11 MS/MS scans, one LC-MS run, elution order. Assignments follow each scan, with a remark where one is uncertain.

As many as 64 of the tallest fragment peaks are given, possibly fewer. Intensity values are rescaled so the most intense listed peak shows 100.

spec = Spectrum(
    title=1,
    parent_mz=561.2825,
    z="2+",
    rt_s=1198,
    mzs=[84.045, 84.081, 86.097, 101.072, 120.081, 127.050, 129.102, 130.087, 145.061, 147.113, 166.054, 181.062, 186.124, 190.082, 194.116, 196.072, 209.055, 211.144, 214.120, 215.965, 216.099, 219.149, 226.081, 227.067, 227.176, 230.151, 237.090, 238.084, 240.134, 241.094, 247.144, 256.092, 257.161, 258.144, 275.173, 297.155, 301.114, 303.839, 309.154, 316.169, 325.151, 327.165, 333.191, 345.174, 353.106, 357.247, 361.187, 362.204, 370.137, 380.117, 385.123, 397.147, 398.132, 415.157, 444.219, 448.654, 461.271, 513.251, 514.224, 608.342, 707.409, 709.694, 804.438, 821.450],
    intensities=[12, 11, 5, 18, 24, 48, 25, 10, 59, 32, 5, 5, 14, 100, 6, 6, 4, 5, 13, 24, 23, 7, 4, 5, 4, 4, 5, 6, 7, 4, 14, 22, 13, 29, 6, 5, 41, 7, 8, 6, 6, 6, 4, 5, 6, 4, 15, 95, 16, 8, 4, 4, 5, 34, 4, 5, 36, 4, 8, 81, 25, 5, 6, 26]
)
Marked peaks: 362.20 (y3), 608.34 (y5), 145.06 (a1), 301.11 (b2), 461.27 (y4), 415.16 (b3), 147.11 (y1), 258.14 (y2-17), 821.45 (y7), 129.10 (y1-18), 707.41 (y6), 120.08 (imm(F)), 216.10 (SQ internal), 101.07 (imm(Q)), 361.19 (NVF internal), 247.14 (VF internal), 186.12 (NV-28 internal), 214.12 (NV internal), 257.16 (y2-18), 84.05 (imm(Q-17)), 84.08 (imm(K-17)), 130.09 (y1-17), 514.22 (b4), 219.15 (VF-28 internal), 275.17 (y2), 398.13 (b3-17), 345.17 (y3-17), 397.15 (b3-18)
Call: (+57.02)-DQNVFVSQK 65%

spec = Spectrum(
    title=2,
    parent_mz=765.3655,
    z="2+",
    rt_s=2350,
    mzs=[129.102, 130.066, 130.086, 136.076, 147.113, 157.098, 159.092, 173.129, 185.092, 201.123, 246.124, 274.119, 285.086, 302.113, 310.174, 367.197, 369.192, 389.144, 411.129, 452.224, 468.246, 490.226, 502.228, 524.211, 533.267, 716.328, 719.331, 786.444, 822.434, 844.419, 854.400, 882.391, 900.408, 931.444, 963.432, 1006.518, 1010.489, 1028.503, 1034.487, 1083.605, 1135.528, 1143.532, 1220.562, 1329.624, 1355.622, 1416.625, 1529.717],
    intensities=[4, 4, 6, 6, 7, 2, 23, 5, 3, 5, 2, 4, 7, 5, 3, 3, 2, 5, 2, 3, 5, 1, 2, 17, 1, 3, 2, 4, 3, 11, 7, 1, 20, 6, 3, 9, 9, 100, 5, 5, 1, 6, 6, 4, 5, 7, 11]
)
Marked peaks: 159.09 (imm(W)), 524.21 (b4), 1529.72 (parent), 1006.52 (y10), 147.11 (y1), 1143.53 (y11), 136.08 (imm(Y)), 130.09 (y1-17), 1220.56 (b12), 173.13 (a2), 201.12 (b2), 468.25 (y4), 129.10 (y1-18), 310.17 (y2), 367.20 (y3), 822.43 (y8), 369.19 (b3-18), 411.13 (SWD(+21.98) internal)
Call: LSWDPSPSAVTGYK plus a sodium ion in place of a proton (+21.982 Da), site not determined 90%

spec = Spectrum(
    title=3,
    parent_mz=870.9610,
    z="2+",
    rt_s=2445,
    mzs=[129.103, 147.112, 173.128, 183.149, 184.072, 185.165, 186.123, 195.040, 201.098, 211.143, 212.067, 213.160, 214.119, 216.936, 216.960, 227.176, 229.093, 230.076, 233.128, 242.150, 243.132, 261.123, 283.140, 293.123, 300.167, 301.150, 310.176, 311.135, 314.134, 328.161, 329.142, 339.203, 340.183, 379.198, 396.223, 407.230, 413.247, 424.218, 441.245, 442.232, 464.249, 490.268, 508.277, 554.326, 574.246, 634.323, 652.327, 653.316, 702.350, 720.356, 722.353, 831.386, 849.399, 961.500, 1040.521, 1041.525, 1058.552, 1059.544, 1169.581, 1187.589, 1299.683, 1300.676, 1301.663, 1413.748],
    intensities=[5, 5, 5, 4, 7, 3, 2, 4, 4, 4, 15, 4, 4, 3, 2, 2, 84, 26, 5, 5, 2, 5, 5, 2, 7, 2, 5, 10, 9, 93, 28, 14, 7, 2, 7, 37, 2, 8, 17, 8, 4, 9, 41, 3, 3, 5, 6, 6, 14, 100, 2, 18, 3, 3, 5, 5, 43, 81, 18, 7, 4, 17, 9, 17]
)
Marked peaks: 720.36 (y6), 328.16 (b3), 229.09 (b2), 1058.55 (y9), 508.28 (y4), 407.23 (y3), 831.39 (y7-17), 1169.58 (y10-18), 441.25 (b4), 1300.68 (y11), 212.07 (b2-17), 339.20 (PLQ internal), 702.35 (y6-18), 311.14 (b3-17), 490.27 (y4-18), 314.13 (PDT internal), 424.22 (b4-17), 300.17 (a3), 1187.59 (y10), 652.33 (PLQPDT internal), 129.10 (y1-18), 1041.53 (y9-17), 242.15 (LQ internal), 310.18 (y2), 233.13 (PY-28 internal), 261.12 (PY internal), 147.11 (y1), 211.14 (PL internal), 201.10 (a2), 213.16 (VI internal), 183.15 (PL-28 internal), 214.12 (NV internal), 185.17 (VI-28 internal), 961.50 (y8), 554.33 (b5), 243.13 (LQ(+0.98) internal), 413.25 (a4), 227.18 (IL internal), 186.12 (NV-28 internal)
Call: NNVILQ(+0.98)PLQPDTPYK 90% or NNVILQPLQ(+0.98)PDTPYK 5%

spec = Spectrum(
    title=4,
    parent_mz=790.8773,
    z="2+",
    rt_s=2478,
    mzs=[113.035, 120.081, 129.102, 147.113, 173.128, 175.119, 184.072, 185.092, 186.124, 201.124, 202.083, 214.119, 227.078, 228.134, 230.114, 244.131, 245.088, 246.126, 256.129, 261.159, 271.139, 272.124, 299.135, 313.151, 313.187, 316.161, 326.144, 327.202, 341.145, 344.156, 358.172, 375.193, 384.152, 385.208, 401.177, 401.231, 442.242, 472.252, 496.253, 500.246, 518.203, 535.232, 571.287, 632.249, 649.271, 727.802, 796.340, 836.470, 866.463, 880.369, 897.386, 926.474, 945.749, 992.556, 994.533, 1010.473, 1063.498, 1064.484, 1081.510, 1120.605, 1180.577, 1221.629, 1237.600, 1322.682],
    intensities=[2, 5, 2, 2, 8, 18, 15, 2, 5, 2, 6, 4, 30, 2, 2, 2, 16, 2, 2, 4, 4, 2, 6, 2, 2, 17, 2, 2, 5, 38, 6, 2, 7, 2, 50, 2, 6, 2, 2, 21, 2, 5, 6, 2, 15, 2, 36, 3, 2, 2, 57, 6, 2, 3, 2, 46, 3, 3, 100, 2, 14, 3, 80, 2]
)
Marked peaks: 1081.51 (y9), 1237.60 (y11), 897.39 (y7), 401.18 (b4), 1010.47 (y8), 344.16 (b3), 796.34 (y6), 227.08 (b2-18), 500.25 (b5), 175.12 (y1), 316.16 (a3), 245.09 (b2), 649.27 (y5), 1180.58 (y10), 384.15 (b4-17), 358.17 (y3-17), 571.29 (b6), 120.08 (imm(F)), 535.23 (y4), 186.12 (NV-28 internal), 214.12 (NV internal), 271.14 (NVG internal), 1063.50 (y9-18), 1064.48 (y9-17), 228.13 (GVA internal), 880.37 (y7-17), 632.25 (y5-17), 518.20 (y4-17), 326.14 (b3-18), 472.25 (a5), 327.20 (VGVA internal)
Call: (+43.01)-SNVGVALTFNC(+57.02)AER 90%

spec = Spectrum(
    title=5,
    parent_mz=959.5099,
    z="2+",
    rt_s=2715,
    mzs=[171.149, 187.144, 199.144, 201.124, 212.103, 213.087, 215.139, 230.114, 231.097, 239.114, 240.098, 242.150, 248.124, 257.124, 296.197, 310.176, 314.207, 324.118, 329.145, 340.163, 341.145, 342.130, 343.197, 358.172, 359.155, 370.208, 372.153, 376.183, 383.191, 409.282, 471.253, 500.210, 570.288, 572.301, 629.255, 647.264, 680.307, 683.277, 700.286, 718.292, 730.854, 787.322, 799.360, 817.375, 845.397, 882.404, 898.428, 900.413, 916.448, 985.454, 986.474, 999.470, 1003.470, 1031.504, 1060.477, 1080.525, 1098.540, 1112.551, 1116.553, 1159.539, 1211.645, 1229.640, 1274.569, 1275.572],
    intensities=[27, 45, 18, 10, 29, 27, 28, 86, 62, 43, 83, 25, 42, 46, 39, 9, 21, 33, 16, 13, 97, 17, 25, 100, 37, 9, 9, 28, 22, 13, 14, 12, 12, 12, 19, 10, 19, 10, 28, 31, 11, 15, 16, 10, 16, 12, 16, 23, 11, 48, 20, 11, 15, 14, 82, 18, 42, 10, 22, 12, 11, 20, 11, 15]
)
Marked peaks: 358.17 (y3-18), 230.11 (y2-18), 231.10 (y2-17), 985.45 (b11-18), 248.12 (y2), 1098.54 (b12-18), 296.20 (SIL-18 internal), 359.16 (y3-17), 376.18 (y3), 171.15 (a2), 343.20 (b4), 1116.55 (b12), 314.21 (SIL internal), 1229.64 (b13), 199.14 (b2), 898.43 (b10-18), 329.15 (QEA internal), 845.40 (b9), 1003.47 (b11), 471.25 (y4-18), 572.30 (y5-18), 570.29 (b7-18), 370.21 (IQQ internal)
Call: VVSGSGTQEASILVTIQQT 99%

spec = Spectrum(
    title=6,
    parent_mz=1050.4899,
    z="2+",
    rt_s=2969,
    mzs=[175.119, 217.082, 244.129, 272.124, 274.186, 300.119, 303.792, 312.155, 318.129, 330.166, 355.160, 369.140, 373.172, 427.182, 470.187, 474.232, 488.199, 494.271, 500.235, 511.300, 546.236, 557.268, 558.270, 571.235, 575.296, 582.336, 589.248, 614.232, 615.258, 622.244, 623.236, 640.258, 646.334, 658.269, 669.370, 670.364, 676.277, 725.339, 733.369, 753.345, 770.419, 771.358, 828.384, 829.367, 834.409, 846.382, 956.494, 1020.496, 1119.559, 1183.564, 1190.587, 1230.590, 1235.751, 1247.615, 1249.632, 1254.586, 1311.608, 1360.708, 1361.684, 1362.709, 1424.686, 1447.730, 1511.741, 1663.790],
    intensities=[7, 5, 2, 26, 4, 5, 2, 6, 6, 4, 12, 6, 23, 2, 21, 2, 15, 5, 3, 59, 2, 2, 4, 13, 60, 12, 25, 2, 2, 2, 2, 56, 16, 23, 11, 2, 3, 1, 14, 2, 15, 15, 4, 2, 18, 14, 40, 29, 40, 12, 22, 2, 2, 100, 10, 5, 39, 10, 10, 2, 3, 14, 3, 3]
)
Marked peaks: 575.30 (y5), 1311.61 (y12), 1020.50 (y9), 272.12 (b2), 589.25 (b5), 658.27 (b6-18), 373.17 (b3), 470.19 (b4-18), 834.41 (y8), 646.33 (y6), 771.36 (b7-18), 488.20 (b4), 846.38 (b8), 733.37 (y7), 571.24 (b5-18), 1183.56 (y10), 355.16 (b3-18), 175.12 (y1), 312.16 (ITD-18 internal), 318.13 (TDT internal), 1254.59 (y11), 300.12 (TDT-18 internal), 217.08 (TD internal), 330.17 (ITD internal), 828.38 (b8-18), 558.27 (y5-17), 274.19 (y2), 1511.74 (y14), 676.28 (b6), 1424.69 (y13), 244.13 (a2)
Call: (+43.01)-DITDTSIGAYWTSAP(+15.99)GMVR 70% or (+43.01)-DITDTSIGAYWTSAPGM(+15.99)VR 20%

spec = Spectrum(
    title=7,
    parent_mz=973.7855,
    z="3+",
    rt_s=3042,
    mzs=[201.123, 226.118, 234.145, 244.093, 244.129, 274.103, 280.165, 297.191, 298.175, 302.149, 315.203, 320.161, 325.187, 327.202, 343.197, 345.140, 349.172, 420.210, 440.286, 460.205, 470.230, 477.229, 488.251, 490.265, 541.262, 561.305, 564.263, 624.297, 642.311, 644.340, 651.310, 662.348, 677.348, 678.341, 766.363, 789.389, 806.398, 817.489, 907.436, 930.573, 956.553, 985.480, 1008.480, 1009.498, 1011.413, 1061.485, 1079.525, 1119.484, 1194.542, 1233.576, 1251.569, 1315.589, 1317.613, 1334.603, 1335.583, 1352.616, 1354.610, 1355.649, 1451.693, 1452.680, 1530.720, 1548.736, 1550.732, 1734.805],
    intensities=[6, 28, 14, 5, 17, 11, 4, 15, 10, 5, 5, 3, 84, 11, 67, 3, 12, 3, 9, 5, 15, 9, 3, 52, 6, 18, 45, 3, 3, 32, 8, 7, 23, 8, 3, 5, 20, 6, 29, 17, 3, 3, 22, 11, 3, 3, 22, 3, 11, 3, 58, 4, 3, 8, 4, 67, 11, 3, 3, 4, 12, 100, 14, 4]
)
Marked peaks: 1548.74 (y15), 325.19 (b3-18), 1352.62 (y13), 343.20 (b3), 1251.57 (y12), 490.27 (b4), 564.26 (y5), 644.34 (b6-18), 907.44 (y8), 226.12 (b2-18), 677.35 (y6), 1008.48 (y9), 1079.53 (y10), 561.31 (b5), 244.13 (b2), 234.15 (y2), 1530.72 (y15-18), 349.17 (y3), 1194.54 (y11), 274.10 (SGE internal), 298.18 (PVT internal), 477.23 (y4), 1334.60 (y13-18), 662.35 (b6), 201.12 (VT internal), 541.26 (PVTGDA internal), 460.21 (y4-17), 244.09 (QD internal), 315.20 (a3), 302.15 (FAT-18 internal), 1734.81 (y17), 280.17 (PVT-18 internal), 1335.58 (y13-17), 766.36 (y15-17^2), 1451.69 (y14), 345.14 (TGDA internal), 320.16 (FAT internal)
Call: (+43.01)-ISVFATYSSGEGEPVTGDATTELSQDSK 90%

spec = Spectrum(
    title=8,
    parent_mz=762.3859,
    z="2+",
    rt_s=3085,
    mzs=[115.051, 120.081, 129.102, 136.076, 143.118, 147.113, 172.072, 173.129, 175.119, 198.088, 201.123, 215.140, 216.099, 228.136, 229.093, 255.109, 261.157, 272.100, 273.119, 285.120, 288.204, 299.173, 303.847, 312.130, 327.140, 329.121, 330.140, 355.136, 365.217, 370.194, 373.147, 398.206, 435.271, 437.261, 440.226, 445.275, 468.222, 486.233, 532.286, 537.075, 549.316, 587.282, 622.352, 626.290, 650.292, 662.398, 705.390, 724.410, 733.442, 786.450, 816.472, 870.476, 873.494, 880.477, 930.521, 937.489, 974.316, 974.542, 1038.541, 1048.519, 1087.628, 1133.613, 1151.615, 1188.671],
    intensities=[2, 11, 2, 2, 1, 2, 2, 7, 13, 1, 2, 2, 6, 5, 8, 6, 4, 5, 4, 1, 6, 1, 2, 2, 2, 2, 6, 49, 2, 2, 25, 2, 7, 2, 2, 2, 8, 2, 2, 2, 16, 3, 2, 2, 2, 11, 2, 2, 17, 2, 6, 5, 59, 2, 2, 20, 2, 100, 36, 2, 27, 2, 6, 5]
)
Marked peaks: 974.54 (y9-64), 873.49 (y8-64), 355.14 (b4-18), 1038.54 (y9), 1087.63 (y10-64), 373.15 (b4), 937.49 (y8), 733.44 (y6), 549.32 (y4), 175.12 (y1), 662.40 (y5), 120.08 (imm(F)), 468.22 (b5-18), 435.27 (y3), 288.20 (y2), 255.11 (GNT-18 internal), 1151.62 (y10), 216.10 (NT internal), 816.47 (y7-64), 1188.67 (y11-64), 272.10 (b3), 228.14 (LN internal), 273.12 (GNT internal), 587.28 (b6), 532.29 (y4-17), 880.48 (y7), 1133.61 (y10-18), 172.07 (GN internal), 486.23 (b5), 626.29 (b7-18), 215.14 (TL internal), 198.09 (NT-18 internal), 299.17 (ALN internal)
Call: (+43.01)-GGNTLTGM(+15.99)ALNFIR 80%

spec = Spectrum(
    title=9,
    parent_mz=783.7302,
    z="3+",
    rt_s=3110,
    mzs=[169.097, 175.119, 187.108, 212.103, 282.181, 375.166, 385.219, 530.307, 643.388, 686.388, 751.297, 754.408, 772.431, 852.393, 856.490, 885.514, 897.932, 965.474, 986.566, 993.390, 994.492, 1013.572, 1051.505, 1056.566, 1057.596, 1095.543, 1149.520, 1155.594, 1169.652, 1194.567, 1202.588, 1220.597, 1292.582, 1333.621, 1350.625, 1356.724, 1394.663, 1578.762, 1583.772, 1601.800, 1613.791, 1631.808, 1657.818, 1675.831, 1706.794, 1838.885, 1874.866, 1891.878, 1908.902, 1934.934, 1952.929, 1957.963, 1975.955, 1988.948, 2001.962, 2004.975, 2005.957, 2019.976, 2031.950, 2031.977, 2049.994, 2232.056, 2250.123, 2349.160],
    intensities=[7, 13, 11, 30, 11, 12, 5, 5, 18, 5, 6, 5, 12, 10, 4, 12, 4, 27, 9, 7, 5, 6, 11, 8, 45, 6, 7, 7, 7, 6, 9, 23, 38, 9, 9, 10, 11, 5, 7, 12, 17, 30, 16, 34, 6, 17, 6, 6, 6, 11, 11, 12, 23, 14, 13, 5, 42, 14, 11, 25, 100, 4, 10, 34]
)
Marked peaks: 2049.99 (y18), 1057.60 (y9), 1292.58 (b12), 1675.83 (y15), 212.10 (PN internal), 2031.98 (y18-18), 643.39 (y5), 1838.89 (y16), 1657.82 (y15-18), 175.12 (y1), 375.17 (PNY internal), 772.43 (y6), 885.51 (y7), 282.18 (b3-18), 1934.93 (y17-18), 1952.93 (y17), 187.11 (b2), 1394.66 (y12), 2250.12 (y20), 986.57 (y8), 169.10 (b2-18), 1706.79 (b16), 385.22 (y3-17), 530.31 (y4)
Call: VSLPNYPAIPSDATLEIQNLR and a calcium ion in place of two protons (+37.947 Da), position not fixed by the fragments 90%

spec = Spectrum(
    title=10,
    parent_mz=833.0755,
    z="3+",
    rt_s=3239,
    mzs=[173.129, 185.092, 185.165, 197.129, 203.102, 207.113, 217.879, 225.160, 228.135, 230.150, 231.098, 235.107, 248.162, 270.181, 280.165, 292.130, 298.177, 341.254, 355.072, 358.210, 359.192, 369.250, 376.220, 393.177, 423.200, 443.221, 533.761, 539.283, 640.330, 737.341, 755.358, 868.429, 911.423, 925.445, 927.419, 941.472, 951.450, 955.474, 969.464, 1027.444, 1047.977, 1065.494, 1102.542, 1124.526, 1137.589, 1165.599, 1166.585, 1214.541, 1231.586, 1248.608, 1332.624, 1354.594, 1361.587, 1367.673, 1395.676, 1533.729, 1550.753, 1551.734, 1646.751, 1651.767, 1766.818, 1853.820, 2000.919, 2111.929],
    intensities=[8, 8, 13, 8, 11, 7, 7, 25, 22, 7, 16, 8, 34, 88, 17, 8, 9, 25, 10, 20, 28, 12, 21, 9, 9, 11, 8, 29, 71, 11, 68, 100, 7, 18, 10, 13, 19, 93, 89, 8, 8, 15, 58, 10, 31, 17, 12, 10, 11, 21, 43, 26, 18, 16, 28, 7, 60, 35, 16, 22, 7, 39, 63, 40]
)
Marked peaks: 955.47 (y8), 969.46 (b9), 270.18 (b3), 640.33 (y5), 755.36 (y6), 2000.92 (y17), 1102.54 (y9), 1332.62 (y11), 2111.93 (y18-17), 248.16 (y2), 539.28 (y4), 359.19 (y3-17), 1395.68 (b13), 341.25 (a4), 228.14 (VQ internal), 376.22 (y3), 358.21 (y3-18), 951.45 (b9-18), 280.17 (TPV-18 internal), 231.10 (TE internal), 941.47 (a9), 369.25 (b4), 203.10 (TE-28 internal), 1231.59 (y10), 737.34 (y6-18), 927.42 (y16^2), 298.18 (TPV internal), 393.18 (TYQ internal), 292.13 (YQ internal), 235.11 (FS internal), 197.13 (PV internal), 207.11 (FS-28 internal), 230.15 (y2-18), 1766.82 (y15)
Call: VGLVQFSDTPVTEFSLDTYQTK and a sodium ion in place of a proton (+21.982 Da), position not fixed by the fragments 90%

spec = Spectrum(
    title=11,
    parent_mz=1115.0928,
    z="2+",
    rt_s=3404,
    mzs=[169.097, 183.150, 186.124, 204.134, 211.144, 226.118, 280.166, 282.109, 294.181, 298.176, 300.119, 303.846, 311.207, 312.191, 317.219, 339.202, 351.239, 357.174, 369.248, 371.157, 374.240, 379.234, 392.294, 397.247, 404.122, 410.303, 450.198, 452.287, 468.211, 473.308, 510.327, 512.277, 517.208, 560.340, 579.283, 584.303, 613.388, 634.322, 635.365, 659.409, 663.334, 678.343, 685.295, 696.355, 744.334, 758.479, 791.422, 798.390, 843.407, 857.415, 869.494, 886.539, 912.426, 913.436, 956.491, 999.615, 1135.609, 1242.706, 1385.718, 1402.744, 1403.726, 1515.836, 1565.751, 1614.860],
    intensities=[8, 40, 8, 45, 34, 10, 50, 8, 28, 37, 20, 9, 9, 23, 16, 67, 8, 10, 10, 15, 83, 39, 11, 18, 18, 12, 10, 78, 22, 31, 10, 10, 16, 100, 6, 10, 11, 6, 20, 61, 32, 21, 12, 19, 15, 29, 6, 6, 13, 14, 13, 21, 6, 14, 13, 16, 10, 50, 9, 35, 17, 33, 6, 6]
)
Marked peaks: none
Call: no confident match

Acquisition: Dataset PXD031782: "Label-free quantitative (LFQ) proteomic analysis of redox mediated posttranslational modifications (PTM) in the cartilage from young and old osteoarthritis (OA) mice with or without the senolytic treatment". Organism: Mus musculus. The study asks whether intra-articular senolytic treatment (UBX0101, a p53/MDM2 interaction inhibitor) changes oxidative post-translational modifications (advanced glycation and lipoxidation end products) and protein abundance in knee joint cartilage of young and aged mice with surgically induced osteoarthritis. Young (10 week) and aged (19 month) male mice received anterior cruciate ligament transection and then vehicle or UBX0101 injections, and cartilage proteins were analysed by label-free proteomics. The sample: strain: C57BL/6; material: knee joint cartilage; health: osteoarthritis (anterior cruciate ligament transection). Protein digestion was performed with trypsin. Data acquired on Q Exactive HF.